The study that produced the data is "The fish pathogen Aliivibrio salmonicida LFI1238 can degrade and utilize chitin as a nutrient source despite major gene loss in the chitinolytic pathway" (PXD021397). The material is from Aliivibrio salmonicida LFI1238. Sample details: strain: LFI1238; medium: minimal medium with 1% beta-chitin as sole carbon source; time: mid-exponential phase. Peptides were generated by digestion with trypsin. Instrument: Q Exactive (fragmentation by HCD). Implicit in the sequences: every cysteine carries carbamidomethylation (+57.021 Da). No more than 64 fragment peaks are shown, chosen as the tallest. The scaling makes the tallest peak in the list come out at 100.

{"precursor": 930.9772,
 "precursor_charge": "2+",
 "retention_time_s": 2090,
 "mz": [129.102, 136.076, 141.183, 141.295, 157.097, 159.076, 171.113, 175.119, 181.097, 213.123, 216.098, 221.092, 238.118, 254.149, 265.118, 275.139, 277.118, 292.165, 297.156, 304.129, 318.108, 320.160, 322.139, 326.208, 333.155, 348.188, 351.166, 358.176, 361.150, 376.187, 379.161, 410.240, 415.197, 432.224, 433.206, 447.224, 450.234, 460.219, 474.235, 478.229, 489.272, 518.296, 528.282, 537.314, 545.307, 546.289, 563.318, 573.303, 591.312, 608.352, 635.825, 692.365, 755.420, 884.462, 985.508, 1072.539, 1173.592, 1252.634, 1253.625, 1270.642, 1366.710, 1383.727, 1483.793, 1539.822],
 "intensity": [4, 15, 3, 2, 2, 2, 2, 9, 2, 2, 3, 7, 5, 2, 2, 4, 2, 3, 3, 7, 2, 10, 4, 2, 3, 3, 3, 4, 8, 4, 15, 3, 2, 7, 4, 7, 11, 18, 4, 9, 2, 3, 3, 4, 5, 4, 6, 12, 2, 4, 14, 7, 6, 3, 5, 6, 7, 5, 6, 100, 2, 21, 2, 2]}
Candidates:
- GTYGVLPTSTEFASFKR (99%)
Mods: none
Molecular formula: C85H129N21O26
Error: -1.0 ppm
Share of listed intensity explained: 77%
Bond coverage: 13 of 16
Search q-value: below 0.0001
Source protein: Membrane protein (VSAL_II1088, B6EPX8)
Protein positions: 121-137
Order taken from the database: G1-T2, S14-K16
What each peak is:
- 129.102: internal GV-28
- 136.076: imm Y
- 157.097: internal GV
- 159.076: b2
- 175.119: y1
- 221.092: internal YG
- 265.118: internal TY
- 277.118: internal EF
- 304.129: b3-18
- 320.160: internal YGV
- 322.139: b3
- 351.166: a4
- 361.150: b4-18
- 379.161: b4
- 450.234: a5
- 460.219: b5-18
- 478.229: b5
- 537.314: y4
- 563.318: a6
- 573.303: b6-18
- 591.312: b6
- 608.352: y5
- 635.825: y11^2+
- 692.365: y12^2+
- 755.420: y6
- 884.462: y7
- 985.508: y8
- 1072.539: y9
- 1173.592: y10
- 1252.634: y11-18
- 1270.642: y11
- 1366.710: y12-17
- 1383.727: y12
- 1539.822: y14